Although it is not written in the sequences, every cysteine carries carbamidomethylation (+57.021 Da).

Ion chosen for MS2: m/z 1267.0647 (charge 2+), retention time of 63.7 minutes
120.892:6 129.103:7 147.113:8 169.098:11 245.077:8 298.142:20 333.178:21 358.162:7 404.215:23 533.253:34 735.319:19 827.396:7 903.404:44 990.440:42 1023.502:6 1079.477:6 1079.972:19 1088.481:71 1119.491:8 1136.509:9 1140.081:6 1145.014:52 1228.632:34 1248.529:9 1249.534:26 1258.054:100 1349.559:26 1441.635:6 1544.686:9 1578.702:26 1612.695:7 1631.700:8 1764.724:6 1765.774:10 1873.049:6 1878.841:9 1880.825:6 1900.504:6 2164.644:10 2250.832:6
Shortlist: {"EDLPAENGETKTEESPASDEAGEK": 0.99}
Chemical formula: C102H161N27O48; Calculated mass: 2532.0987 Da; Bonds covered: 14 of 23; Protein: Non-histone chromosomal protein HMG-14 (HMGN1, P05114); Species: Homo sapiens; Observed mass: 2532.115 Da
Ions assigned:
- 147.113: y1
- 333.178: y3
- 404.215: y4
- 533.253: y5
- 735.319: y7
- 903.404: y9
- 990.440: y10
- 1119.491: y11
- 1248.529: y12
- 1349.559: y13
- 1578.702: y15
- 1878.841: y18
- 1088.481: y21^2
- 1145.014: y22^2
- 245.077: b2
- 358.162: b3
- 129.103: y1-18
- 1079.477: y21-18^2
- 1079.972: y21-17^2
- 1136.509: y22-17^2
- 1612.695: b15-18
- 1258.054: p-18^2
- 169.098: int(PA)
- 298.142: int(PAE)

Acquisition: The sample material stems from Homo sapiens. The sample: material: cell line; strain: IGROV1CP. Protease for the digest: trypsin. Fragmentation | HCD.